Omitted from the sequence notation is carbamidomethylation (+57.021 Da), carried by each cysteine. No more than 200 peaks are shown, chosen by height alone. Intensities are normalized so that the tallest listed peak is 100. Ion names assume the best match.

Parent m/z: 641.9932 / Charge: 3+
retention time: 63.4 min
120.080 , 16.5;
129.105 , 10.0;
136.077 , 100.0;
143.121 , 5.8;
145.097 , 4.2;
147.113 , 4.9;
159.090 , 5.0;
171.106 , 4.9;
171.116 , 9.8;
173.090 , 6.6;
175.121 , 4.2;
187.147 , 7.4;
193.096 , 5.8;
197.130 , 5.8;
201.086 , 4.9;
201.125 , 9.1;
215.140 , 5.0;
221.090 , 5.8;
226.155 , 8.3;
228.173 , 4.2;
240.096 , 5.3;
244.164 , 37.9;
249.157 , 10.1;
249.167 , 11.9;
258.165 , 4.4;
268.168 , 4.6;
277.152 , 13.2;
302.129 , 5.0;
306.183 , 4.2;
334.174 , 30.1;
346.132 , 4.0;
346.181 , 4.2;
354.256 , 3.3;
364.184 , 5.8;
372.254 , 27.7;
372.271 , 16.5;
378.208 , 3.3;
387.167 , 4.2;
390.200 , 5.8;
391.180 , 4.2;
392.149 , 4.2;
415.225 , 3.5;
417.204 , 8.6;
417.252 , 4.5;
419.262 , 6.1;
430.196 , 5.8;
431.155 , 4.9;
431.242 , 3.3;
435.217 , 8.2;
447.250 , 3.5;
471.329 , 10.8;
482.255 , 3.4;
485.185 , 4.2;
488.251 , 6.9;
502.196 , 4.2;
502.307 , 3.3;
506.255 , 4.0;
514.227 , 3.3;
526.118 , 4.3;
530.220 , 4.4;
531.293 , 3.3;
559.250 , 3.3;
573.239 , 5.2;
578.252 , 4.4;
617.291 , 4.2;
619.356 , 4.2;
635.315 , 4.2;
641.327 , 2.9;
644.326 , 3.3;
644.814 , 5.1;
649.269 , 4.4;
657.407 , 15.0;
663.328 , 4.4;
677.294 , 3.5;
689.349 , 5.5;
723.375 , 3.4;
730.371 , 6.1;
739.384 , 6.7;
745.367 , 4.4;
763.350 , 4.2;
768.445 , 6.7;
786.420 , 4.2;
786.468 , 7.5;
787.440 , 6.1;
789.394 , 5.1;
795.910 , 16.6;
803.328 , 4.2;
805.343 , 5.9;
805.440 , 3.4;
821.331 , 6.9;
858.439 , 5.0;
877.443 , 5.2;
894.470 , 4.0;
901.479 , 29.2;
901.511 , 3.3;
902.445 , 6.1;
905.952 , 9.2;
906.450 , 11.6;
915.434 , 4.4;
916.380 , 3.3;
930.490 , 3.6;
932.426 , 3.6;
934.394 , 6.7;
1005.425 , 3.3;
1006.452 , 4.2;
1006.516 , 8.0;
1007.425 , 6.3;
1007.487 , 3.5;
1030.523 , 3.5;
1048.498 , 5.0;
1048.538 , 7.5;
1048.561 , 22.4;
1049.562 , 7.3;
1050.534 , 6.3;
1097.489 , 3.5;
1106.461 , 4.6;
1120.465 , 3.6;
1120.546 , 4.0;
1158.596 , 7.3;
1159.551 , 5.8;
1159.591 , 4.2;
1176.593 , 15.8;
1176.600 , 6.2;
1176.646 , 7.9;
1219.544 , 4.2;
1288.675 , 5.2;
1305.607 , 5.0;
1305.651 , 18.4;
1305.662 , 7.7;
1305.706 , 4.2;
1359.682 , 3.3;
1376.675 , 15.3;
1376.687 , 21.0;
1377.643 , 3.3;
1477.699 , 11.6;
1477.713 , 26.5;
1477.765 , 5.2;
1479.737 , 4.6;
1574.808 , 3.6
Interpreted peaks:
mz,ion
136.077,Y immonium
244.164,y2
334.174,b3
901.479,y7
372.254,y3
1477.713,y12
1376.687,y11
1305.651,y10
795.910,y13²⁺
120.080,F immonium
657.407,y5
277.152,YL internal
906.450,y15²⁺ iso1
471.329,y4
905.952,y15²⁺
226.155,y2-H2O
1048.538,y8
1158.596,y9-H2O
768.445,y6-H2O
173.090,TA internal
1176.600,y9
730.371,b7-H2O
143.121,a2
193.096,GY-CO internal
221.090,GY internal
877.443,y14²⁺
644.814,y10-NH3²⁺
858.439,b8-H2O
159.090,W immonium
215.140,LT internal
431.155,DEW internal
147.113,y1
201.086,AE internal
530.220,DEWV internal
145.097,TA-CO internal
306.183,a3
619.356,b6
1159.591,y9-H2O iso1
1120.546,b10-H2O
1030.523,y8-H2O
644.326,y10-H2O²⁺
Candidate: LGYLTAEQFDEWVKPK, probability 0.99
PTMs: none; Theoretical neutral mass: 1922.9778 Da; Precursor error: -10.4 ppm; Cleavages seen: 14 of 15; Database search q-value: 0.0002

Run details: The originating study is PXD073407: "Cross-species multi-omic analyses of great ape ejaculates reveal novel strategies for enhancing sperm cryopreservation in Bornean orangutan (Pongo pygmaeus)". Organisms in this study: Pan troglodytes and Pongo pygmaeus. The sample: material: sperm cells. Protein digestion was performed with trypsin. Tandem mass spectra were obtained on Orbitrap Fusion.